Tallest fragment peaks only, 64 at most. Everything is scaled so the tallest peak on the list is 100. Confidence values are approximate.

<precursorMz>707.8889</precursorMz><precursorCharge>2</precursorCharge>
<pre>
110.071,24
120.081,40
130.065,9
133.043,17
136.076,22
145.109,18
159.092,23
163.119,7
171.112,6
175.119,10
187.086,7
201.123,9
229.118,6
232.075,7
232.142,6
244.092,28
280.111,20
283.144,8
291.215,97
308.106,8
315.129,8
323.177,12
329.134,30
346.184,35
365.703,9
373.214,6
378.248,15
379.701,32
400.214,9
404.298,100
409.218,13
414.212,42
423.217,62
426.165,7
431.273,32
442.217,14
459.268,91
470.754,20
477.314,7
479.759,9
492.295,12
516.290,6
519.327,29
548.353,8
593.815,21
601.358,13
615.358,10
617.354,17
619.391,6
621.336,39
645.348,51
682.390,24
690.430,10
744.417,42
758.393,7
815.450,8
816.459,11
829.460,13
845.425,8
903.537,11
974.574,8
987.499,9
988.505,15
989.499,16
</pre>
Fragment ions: 423.22 is b6^2; 414.21 is b6-H2O^2; 621.34 is b4; 379.70 is b5^2; 110.07 is imm H; 136.08 is imm Y; 593.82 is b9^2; 470.75 is b7-H2O^2; 145.11 is intact tag; 492.30 is b3; 479.76 is b7^2; 845.43 is b6; 758.39 is b5
Leading candidate: [iTRAQ4plex]-LYAEHSLLDLP [very likely, 95%]
Mods: an iTRAQ 4-plex tag on the N-terminus | Monoisotopic mass: 1413.7626 Da | Error: +0.5 ppm | Matched intensity: 24% | Protein's organism: Mus musculus | Measured neutral mass: 1413.763 Da

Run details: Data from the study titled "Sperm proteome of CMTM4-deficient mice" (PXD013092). The sample comes from Mus musculus. Recorded for this sample: material: sperm; itraq mix: Cmtm4 knockout and wild type. The protease here was trypsin. These spectra were measured on Q Exactive.